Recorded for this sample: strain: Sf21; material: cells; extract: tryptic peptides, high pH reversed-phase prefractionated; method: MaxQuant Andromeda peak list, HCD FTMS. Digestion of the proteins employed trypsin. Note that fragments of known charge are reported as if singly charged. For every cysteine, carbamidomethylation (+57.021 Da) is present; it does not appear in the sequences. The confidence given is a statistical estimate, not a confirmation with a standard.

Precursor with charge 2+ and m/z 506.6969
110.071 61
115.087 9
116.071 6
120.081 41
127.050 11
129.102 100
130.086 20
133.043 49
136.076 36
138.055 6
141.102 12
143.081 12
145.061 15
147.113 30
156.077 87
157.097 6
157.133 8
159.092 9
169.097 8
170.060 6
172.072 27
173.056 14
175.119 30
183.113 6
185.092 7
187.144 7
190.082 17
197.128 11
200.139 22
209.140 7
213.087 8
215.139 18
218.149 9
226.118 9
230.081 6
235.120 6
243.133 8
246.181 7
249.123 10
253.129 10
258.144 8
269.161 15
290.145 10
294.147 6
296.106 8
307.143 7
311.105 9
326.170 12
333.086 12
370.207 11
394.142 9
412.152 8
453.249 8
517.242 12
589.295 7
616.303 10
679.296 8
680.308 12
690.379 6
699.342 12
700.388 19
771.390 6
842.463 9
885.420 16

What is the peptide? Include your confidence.
* DGCYM[Oxidation]TIH 99%

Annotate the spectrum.
110.071 = imm(H) | 133.043 = imm(C(cam)) | 136.076 = imm(Y) | 145.061 = a2 | 156.077 = y1 | 173.056 = b2 | 269.161 = y2 | 333.086 = b3 | 370.207 = y3 | 394.142 = YM[Oxidation]T-H2O internal | 412.152 = YM[Oxidation]T internal | 453.249 = y4-CH4SO | 517.242 = y4 | 680.308 = y5

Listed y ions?
y1, y2, y3, y4 and y5.

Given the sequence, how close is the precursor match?
The deviation from the calculated m/z of 506.6968 is +0.2 ppm.